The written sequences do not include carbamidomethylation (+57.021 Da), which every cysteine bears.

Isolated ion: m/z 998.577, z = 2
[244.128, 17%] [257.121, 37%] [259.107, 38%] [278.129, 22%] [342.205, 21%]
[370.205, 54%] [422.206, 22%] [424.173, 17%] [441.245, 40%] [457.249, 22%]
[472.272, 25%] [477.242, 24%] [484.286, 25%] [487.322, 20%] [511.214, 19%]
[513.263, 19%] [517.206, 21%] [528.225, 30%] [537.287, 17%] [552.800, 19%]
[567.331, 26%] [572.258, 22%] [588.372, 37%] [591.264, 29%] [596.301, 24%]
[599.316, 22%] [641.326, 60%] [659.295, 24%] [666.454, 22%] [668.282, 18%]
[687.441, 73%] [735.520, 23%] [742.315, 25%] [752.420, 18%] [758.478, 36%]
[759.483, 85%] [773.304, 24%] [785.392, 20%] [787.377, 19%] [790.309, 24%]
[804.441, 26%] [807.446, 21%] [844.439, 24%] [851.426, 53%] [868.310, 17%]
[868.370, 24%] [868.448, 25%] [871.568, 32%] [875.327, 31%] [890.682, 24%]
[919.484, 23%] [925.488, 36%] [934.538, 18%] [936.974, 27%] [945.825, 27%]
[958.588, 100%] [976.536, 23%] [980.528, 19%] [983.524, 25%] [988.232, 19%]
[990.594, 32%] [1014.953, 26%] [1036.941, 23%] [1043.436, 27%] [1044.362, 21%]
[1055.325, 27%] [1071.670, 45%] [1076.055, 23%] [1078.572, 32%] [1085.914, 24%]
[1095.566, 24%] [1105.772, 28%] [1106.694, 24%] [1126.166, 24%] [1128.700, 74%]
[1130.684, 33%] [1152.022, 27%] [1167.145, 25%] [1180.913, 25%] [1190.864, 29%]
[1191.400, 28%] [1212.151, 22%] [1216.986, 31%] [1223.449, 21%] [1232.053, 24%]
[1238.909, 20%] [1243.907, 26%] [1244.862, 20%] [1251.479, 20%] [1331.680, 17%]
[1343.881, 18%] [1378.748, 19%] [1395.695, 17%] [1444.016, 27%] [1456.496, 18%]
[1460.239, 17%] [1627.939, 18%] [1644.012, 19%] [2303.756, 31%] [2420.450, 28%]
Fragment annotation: 487.32 = y4 | 687.44 = y6 | 758.48 = y7 | 871.57 = y8 | 958.59 = y9 | 1071.67 = y10 | 1128.70 = y11 | 934.54 = y18^2 | 257.12 = b3 | 370.21 = b4 | 441.25 = b5 | 641.33 = b7 | 868.45 = b9 | 925.49 = b10 | 244.13 = y2-NH3 | 851.43 = b9-NH3 | 1378.75 = b15-H2O
Leading candidate: GAQLAAENLGISLASLLLNK, probability 99%
Chemical formula: C88H154N24O28 | Monoisotopic mass: 1995.1364 Da | Backbone bonds with an ion: 12 of 19 | Protein: Porphobilinogen deaminase (Hmbs, P22907) | Protein's organism: Mus musculus | Observed mass: 1995.139 Da | Order not shown by the fragments: G1-A2, A6-E7, N8-L9, S15-L16, L17-K20

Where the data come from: Sample source (organism): Mus musculus. The study asks how loss of the transmembrane protein TMEM232 causes immotile, malformed sperm and male infertility in mice. Sperm from caudal epididymides of three Tmem232 knockout and three wild-type adult mice were compared by TMT-labelled quantitative proteomics. Sample details: material: sperm from caudal epididymis; time: 8 weeks old; multiplexed genotypes: Tmem232 knockout and wild type. Digestion enzyme: trypsin. Analysis was carried out on timsTOF Pro. The peak lists were processed by MaxQuant, which moves fragments of known charge to their 1+ m/z.